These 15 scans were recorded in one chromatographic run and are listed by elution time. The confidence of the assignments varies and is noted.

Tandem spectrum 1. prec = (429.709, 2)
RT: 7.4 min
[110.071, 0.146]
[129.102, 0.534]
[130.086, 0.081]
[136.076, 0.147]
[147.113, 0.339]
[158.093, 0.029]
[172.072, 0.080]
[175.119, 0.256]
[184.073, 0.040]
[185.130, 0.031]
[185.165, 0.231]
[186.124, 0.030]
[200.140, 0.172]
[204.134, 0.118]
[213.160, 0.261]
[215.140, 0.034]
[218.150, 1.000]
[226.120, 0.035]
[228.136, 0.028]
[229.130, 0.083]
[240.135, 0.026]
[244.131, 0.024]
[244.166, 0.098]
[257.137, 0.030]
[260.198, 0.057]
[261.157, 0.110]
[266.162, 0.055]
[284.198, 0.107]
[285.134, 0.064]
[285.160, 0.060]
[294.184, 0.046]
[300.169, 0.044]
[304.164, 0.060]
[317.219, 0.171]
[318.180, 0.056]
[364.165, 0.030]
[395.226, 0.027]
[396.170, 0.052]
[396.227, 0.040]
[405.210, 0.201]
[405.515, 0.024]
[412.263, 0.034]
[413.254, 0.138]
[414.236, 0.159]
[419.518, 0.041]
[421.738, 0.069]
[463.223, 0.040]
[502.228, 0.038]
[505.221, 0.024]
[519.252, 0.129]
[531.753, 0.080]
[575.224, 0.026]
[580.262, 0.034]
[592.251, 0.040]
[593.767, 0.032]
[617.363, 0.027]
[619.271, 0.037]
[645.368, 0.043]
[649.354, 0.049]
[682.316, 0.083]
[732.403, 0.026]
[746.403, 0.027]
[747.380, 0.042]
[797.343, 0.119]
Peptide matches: no peptide assigned

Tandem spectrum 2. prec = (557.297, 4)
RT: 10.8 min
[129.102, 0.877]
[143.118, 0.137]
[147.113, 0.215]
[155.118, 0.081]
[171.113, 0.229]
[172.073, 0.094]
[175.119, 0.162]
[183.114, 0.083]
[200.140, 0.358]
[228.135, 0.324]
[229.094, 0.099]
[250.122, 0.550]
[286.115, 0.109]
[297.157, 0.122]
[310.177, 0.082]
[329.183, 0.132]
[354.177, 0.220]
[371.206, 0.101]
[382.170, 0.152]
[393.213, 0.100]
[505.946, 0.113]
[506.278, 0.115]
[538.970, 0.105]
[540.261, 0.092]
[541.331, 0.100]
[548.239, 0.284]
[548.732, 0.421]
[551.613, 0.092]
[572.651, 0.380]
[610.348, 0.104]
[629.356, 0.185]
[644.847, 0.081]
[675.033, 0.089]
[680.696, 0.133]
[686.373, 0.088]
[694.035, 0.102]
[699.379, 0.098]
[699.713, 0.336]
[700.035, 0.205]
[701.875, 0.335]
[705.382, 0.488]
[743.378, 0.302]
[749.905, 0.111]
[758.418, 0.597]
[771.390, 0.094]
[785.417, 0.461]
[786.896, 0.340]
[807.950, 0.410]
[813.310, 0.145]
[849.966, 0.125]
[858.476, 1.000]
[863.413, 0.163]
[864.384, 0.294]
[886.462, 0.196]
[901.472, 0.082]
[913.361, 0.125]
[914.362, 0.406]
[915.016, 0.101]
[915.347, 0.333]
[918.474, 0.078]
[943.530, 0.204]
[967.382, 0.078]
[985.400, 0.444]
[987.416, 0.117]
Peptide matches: not identified

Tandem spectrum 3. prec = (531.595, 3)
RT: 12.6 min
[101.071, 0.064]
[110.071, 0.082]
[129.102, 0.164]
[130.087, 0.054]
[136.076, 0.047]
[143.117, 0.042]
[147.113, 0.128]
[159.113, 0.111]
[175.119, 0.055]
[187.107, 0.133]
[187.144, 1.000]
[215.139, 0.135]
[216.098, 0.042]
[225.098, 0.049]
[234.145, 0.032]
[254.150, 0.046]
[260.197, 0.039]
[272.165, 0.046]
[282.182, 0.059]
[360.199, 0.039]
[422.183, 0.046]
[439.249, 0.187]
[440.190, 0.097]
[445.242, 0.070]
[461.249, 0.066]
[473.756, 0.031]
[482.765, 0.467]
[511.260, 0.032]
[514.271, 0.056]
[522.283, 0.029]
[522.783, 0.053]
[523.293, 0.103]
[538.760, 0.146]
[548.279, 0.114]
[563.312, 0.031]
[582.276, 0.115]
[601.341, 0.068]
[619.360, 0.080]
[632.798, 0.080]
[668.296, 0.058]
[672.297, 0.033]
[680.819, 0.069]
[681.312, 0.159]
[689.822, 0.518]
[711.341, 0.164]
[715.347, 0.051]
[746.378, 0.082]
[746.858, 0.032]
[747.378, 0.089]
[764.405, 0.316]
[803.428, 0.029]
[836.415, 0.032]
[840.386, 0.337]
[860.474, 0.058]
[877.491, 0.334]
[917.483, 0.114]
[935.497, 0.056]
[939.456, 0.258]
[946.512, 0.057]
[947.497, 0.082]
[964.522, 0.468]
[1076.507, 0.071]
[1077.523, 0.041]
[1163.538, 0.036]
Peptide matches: no peptide assigned
Part of the spectrum fits: VSLYRPSNK, charge 2, m/z 532.30; its peaks: y1 147.113, b2 187.107, y4 445.242, y5 601.341, b5 619.360, y6 764.405, y7 877.491, b8 917.483, y8 964.522

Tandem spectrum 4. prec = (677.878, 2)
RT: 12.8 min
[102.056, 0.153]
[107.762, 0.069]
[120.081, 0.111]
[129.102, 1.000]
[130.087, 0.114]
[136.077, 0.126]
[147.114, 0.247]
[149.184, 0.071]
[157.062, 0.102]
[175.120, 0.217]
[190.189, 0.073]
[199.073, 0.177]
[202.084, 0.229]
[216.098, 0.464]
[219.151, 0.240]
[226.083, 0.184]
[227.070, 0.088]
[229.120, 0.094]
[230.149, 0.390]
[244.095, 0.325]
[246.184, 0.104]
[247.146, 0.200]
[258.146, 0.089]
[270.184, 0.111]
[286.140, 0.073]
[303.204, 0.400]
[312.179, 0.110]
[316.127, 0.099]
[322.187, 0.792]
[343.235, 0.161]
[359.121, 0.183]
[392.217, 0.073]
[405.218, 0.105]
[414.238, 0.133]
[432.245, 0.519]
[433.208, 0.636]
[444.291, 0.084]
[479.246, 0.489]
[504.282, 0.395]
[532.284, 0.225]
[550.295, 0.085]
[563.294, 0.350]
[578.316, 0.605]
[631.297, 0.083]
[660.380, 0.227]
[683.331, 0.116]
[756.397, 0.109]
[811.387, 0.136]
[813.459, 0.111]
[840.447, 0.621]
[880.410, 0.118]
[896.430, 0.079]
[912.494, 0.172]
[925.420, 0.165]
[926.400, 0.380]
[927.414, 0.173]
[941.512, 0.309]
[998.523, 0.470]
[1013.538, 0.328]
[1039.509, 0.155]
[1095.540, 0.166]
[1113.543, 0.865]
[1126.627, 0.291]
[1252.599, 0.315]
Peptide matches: not identified
Part of the spectrum fits: NEDGTYVVSGSTK, charge 2, m/z 678.82; its peaks: y1 147.114, b2 244.095, b3 359.121, y4 392.217, y5 479.246, y6 578.316, y8 840.447, y11 1113.543

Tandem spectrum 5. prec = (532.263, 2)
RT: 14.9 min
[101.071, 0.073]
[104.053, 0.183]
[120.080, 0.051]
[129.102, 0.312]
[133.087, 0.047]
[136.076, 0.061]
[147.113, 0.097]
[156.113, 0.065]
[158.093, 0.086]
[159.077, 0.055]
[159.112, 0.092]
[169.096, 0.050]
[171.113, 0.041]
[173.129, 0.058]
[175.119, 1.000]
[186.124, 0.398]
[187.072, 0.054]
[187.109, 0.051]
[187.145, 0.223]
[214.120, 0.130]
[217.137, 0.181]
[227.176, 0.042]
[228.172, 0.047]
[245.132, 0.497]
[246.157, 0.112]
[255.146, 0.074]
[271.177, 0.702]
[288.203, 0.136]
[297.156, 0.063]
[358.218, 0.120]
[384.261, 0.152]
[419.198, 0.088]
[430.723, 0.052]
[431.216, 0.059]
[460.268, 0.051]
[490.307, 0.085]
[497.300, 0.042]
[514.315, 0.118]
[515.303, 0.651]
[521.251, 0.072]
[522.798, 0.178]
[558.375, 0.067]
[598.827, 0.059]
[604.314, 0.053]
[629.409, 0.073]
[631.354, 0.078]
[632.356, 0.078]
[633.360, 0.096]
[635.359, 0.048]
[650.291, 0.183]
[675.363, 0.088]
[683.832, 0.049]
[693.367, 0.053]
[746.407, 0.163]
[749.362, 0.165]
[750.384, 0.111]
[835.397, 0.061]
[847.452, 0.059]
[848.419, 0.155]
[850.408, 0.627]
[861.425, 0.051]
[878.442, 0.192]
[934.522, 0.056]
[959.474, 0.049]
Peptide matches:
1) NVTVETNMR [high]
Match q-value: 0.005
Order not shown by the fragments: N1-V2, T6-M8
Assignments: {"imm(M)": 104.053, "y1-NH3": 158.093, "y1": 175.119, "a2": 186.124, "b2": 214.120, "b3-H2O": 297.156, "TVET internal": 431.216, "y4": 521.251, "y5": 650.291, "y6": 749.362, "y7": 850.408}

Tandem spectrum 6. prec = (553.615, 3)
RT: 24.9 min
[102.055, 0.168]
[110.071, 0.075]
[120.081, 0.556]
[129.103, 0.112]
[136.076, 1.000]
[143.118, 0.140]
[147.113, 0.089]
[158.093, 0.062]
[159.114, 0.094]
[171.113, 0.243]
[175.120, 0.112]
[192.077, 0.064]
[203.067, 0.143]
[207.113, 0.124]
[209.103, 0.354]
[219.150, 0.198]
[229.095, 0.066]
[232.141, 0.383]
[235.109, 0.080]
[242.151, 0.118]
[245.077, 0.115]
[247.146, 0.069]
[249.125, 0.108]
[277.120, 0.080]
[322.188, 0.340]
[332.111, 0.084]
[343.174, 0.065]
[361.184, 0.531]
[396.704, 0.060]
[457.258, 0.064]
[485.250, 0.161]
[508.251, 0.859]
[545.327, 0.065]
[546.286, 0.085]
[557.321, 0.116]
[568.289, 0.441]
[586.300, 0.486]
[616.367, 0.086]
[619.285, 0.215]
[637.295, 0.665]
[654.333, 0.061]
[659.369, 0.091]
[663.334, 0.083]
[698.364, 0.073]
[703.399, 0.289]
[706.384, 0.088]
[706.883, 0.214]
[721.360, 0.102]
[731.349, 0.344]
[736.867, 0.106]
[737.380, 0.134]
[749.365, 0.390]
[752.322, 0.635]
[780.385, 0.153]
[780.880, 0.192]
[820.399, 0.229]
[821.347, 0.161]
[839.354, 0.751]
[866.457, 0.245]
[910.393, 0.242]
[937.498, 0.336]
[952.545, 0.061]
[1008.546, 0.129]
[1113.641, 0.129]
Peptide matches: no confident match

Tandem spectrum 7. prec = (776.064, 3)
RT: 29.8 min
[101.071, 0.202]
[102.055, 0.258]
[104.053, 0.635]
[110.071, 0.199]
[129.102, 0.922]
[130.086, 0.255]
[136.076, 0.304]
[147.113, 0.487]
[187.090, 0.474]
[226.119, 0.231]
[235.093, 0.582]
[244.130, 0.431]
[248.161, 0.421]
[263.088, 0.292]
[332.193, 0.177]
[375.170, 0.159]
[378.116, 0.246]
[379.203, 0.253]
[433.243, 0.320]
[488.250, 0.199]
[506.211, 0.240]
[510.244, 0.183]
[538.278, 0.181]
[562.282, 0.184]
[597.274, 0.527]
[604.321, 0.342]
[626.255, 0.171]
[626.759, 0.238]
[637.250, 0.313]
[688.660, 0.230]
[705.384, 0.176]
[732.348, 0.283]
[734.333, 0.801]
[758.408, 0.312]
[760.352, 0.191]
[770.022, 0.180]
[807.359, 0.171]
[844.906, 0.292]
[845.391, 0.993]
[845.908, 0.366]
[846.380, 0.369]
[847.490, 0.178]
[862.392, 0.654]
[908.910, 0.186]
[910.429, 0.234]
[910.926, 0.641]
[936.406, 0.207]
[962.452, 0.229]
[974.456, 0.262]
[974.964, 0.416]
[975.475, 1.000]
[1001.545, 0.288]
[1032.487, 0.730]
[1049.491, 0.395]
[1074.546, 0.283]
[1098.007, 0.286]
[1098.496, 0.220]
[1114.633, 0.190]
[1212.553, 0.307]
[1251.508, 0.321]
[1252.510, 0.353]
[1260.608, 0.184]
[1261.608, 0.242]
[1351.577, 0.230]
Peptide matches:
1) KAVGYINTPGIYSSEQVEGWK [high]
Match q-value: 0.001
Order not shown by the fragments: K1-G10, S14-W20
Assignments: {"imm(Q)": 101.071, "imm(E)": 102.055, "y1-H2O": 129.102, "y1-NH3": 130.086, "imm(Y)": 136.076, "y1": 147.113, "y8": 962.452, "b10": 1001.545, "y9": 1049.491, "b11": 1114.633, "y10": 1212.553}

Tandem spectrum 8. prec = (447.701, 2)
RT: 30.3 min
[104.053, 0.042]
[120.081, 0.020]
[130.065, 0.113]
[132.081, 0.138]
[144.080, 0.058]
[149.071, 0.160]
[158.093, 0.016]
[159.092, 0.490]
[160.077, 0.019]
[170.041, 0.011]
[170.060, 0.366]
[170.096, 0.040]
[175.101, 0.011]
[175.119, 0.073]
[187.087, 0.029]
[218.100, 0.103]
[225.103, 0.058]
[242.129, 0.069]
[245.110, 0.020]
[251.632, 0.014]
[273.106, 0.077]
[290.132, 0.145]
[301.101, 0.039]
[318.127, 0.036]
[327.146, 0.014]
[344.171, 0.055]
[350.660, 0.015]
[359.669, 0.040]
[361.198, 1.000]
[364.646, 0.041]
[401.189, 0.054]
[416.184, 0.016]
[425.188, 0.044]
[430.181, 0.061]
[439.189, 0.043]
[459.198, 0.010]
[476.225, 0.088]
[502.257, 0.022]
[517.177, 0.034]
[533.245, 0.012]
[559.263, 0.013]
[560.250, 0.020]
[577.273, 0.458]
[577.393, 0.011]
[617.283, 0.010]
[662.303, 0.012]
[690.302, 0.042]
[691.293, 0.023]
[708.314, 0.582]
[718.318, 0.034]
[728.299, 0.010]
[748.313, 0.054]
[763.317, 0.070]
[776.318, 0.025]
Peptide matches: none found

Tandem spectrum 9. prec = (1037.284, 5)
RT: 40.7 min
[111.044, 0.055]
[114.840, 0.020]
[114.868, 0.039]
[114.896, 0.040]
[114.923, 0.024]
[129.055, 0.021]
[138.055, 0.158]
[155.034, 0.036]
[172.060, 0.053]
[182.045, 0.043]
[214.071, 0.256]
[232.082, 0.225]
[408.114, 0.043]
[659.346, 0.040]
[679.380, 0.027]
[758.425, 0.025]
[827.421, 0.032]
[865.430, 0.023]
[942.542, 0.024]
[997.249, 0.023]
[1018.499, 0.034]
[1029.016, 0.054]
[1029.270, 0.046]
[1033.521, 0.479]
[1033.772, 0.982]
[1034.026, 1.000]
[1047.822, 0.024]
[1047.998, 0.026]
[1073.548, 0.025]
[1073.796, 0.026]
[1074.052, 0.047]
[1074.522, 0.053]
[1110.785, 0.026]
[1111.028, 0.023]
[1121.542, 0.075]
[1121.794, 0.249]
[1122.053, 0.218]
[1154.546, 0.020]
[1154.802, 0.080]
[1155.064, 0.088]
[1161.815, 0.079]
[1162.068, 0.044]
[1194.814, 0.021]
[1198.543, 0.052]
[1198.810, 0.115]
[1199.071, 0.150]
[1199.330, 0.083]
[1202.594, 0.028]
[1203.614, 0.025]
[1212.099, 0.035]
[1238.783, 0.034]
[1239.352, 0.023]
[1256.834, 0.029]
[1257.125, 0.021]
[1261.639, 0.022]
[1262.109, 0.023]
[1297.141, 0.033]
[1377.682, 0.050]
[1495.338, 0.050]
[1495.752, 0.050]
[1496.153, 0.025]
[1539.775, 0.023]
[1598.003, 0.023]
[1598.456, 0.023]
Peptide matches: not identified

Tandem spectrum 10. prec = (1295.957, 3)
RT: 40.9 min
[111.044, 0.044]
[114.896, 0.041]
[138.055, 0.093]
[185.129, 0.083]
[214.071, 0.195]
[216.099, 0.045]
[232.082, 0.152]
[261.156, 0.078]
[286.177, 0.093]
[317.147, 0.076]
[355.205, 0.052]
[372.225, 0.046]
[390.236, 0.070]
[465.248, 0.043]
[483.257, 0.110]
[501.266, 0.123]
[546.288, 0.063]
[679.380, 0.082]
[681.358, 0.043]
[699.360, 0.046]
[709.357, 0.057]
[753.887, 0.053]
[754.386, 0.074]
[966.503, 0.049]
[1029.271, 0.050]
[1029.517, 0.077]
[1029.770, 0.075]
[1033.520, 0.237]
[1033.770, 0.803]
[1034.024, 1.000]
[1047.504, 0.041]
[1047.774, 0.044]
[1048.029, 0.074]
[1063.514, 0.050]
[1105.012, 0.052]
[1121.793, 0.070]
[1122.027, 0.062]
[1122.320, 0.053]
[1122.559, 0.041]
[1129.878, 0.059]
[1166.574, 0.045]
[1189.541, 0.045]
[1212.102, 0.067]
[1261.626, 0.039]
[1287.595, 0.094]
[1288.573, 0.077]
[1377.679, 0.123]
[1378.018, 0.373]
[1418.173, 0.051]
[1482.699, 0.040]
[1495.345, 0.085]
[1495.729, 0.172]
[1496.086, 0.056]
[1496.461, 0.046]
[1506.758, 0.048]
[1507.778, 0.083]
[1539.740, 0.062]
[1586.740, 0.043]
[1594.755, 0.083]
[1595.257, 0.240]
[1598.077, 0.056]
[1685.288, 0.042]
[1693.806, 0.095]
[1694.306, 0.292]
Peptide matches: no reliable match

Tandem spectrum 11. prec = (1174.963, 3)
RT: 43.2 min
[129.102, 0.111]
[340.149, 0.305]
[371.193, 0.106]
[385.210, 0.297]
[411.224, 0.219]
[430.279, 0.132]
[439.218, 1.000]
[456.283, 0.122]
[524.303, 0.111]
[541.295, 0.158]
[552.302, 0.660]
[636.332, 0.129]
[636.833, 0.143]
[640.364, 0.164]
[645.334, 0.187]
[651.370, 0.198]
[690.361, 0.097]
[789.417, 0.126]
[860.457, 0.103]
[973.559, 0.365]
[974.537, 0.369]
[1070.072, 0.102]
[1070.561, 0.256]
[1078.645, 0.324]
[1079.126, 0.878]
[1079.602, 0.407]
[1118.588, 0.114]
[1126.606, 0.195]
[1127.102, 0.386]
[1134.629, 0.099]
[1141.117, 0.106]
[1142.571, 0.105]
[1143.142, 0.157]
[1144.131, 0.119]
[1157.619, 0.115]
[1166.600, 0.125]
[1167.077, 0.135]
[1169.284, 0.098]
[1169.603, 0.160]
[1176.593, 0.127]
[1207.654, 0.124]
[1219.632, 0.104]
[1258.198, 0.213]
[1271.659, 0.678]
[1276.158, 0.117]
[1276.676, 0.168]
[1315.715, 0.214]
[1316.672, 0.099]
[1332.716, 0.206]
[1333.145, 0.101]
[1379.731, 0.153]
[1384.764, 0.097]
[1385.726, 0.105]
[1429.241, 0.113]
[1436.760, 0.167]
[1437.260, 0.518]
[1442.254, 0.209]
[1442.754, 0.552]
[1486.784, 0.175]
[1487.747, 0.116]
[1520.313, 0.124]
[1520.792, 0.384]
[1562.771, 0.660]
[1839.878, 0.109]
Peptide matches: unknown

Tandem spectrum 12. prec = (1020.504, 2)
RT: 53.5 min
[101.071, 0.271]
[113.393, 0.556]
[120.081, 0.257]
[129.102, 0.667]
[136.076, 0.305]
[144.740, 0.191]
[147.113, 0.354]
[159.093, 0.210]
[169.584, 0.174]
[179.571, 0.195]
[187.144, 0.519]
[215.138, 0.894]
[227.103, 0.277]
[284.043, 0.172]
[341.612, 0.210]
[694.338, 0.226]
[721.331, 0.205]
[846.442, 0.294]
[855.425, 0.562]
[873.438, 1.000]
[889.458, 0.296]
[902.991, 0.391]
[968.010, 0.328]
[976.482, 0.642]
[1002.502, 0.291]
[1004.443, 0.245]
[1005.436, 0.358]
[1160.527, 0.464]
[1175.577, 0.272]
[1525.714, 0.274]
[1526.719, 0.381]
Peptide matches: not identified

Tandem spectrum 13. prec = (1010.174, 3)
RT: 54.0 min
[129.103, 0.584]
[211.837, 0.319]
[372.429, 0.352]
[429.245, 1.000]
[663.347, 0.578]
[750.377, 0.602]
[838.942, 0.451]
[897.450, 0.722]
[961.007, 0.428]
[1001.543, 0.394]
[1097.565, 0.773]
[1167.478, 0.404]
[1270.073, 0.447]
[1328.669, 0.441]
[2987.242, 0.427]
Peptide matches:
1) DKVNNNIEATLDFASADLSLFSSFPNAK [low]
Assignments: {"y1-H2O": 129.103, "y4": 429.245, "y6": 663.347, "y7": 750.377, "y8": 897.450, "y10": 1097.565}

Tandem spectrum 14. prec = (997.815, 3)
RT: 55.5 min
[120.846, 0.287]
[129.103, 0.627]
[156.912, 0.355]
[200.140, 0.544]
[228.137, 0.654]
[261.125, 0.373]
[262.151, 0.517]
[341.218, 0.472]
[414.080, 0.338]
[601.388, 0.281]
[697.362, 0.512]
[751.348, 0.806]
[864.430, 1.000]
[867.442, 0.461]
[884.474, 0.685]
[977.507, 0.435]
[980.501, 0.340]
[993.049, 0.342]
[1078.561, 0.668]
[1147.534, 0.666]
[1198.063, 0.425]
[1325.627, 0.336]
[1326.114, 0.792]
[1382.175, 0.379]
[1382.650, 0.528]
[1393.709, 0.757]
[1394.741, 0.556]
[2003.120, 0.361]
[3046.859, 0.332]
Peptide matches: no confident match

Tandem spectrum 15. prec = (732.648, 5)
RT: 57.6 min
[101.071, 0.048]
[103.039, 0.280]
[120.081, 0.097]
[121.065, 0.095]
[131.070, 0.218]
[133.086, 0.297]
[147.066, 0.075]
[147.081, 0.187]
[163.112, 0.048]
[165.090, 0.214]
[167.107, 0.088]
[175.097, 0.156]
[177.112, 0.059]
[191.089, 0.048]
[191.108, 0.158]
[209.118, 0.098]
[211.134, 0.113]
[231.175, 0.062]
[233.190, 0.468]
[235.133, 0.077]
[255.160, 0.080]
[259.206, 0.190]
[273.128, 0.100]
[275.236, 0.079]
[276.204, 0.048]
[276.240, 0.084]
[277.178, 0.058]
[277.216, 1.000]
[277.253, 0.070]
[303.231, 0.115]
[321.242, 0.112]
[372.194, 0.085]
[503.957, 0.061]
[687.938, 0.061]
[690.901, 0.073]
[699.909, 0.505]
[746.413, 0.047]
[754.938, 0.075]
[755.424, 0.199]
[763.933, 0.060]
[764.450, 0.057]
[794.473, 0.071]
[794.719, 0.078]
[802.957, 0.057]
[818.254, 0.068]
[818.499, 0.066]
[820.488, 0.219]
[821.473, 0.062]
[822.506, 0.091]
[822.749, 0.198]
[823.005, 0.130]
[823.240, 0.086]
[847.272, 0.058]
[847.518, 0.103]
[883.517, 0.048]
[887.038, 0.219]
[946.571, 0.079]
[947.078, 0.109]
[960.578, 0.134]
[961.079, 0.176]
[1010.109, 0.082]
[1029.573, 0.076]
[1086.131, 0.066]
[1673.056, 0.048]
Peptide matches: no peptide assigned

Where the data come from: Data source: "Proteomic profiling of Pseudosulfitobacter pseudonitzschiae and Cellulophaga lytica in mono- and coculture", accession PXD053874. Species in the dataset: Cellulophaga lytica and Pseudosulfitobacter pseudonitzschiae. Cells harvested from RMAR agar plates, lysed in SDS/DTT buffer by sonication, digested using protein aggregation capture on microparticles; nano-LC (nLC1000) Orbitrap Exploris 480 data-dependent MS/MS, label-free quantification with MaxQuant. Sample conditions: material: cells from agar colonies; medium: RMAR agar (1.2% agar). Protease for the digest: trypsin. The peptide ions were fragmented by HCD; the mass spectrometer was Orbitrap Exploris 480.